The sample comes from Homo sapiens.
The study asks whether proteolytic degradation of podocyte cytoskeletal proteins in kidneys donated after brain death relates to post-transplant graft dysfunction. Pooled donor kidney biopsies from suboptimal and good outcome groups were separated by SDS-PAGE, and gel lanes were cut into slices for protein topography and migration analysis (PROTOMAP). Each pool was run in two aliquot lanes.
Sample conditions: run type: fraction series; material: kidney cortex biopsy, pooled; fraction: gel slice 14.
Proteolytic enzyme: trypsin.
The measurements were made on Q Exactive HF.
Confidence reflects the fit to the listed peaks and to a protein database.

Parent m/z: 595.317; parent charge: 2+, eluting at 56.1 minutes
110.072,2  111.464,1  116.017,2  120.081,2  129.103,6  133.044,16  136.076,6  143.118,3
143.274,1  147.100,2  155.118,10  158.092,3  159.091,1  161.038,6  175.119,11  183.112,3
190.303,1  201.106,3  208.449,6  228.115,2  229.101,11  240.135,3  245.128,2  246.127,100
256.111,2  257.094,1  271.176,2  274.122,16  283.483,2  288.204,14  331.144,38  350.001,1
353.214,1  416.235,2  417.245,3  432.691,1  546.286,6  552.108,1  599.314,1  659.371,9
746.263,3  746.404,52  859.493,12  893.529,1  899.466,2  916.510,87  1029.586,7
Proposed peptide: C[Carbamidomethyl]LGISLEELR
P(correct): 0.99
Mods: carbamidomethylation on C1
Explained intensity: 80%
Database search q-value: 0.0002
Protein's organism: Homo sapiens
Assigned peaks:
110.072,2(?)  111.464,1(?)  116.017,2(?)  120.081,2(?)  129.103,6(?)  133.044,16(a1)  136.076,6(?)  143.118,3(?)
143.274,1(?)  147.100,2(?)  155.118,10(?)  158.092,3(y1-NH3)  159.091,1(?)  161.038,6(?)  175.119,11(y1)  183.112,3(?)
190.303,1(?)  201.106,3(?)  208.449,6(?)  228.115,2(?)  229.101,11(?)  240.135,3(?)  245.128,2(?)  246.127,100(a2)
256.111,2(b2-H2O)  257.094,1(?)  271.176,2(y2-NH3)  274.122,16(b2)  283.483,2(?)  288.204,14(y2)  331.144,38(b3)  350.001,1(?)
353.214,1(?)  416.235,2(?)  417.245,3(y3)  432.691,1(?)  546.286,6(y4)  552.108,1(?)  599.314,1(?)  659.371,9(y5)
746.263,3(?)  746.404,52(y6)  859.493,12(y7)  893.529,1(?)  899.466,2(?)  916.510,87(y8)  1029.586,7(y9)